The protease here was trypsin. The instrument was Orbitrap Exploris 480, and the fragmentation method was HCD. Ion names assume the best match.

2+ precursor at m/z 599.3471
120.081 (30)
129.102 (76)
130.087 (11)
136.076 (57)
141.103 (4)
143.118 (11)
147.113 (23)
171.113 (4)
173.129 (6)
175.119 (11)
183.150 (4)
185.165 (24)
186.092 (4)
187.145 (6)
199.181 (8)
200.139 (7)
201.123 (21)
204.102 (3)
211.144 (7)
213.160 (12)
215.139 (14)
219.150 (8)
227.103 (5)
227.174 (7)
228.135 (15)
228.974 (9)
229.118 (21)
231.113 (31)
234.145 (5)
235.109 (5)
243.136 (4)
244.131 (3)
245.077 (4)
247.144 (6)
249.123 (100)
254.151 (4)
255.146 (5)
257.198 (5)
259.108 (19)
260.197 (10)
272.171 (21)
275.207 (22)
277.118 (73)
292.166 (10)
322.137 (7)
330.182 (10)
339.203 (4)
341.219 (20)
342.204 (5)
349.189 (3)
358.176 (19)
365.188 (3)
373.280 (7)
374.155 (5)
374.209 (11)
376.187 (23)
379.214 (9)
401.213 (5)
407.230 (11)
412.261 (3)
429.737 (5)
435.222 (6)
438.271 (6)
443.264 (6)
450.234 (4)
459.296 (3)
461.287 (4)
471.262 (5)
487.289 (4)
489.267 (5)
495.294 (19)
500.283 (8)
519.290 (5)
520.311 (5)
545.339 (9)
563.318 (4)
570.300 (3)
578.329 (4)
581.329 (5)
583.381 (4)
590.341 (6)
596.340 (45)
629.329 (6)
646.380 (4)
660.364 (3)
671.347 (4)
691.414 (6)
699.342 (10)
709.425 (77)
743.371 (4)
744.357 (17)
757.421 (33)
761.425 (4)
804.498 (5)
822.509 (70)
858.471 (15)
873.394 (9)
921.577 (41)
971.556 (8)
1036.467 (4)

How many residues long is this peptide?
Number of residues: 10.

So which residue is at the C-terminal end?
Lysine, symbol K.

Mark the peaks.
| m/z | ion |
|---|---|
| 147.113 | y1 +K |
| 275.207 | y2 +K |
| 438.271 | y3 +Y |
| 495.294 | y4 +G |
| 596.340 | y5 +T |
| 709.425 | y6 +L |
| 822.509 | y7 +I |
| 921.577 | y8 +V |
| 461.287 | y8²⁺ |
| 277.118 | b2 +EF |
| 376.187 | b3 +V |
| 489.267 | b4 +I |
| 129.102 | y1-H2O |
| 130.087 | y1-NH3 |
| 257.198 | y2-H2O |
| 578.329 | y5-H2O |
| 691.414 | y6-H2O |
| 804.498 | y7-H2O |
| 259.108 | b2-H2O |
| 358.176 | b3-H2O |
| 471.262 | b4-H2O |
| 249.123 | a2 |
| 590.341 | precursor-H2O²⁺ |
| 185.165 | VI-CO internal |
| 187.145 | LT-CO internal |
| 199.181 | IL-CO internal |
| 213.160 | VI internal |
| 215.139 | LT internal |
| 219.150 | FV-CO internal |
| 227.174 | IL internal |
| 247.144 | FV internal |
| 292.166 | YK internal |
| 322.137 | TGY internal |
| 349.189 | GYK internal |
| 435.222 | LTGY internal |
| 450.234 | TGYK internal |
| 120.081 | immonium F |
| 136.076 | immonium Y |

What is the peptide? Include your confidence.
EFVILTGYKK
Certainty: near certain

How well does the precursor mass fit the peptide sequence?
Theoretical m/z 599.3475; mass error -0.7 ppm.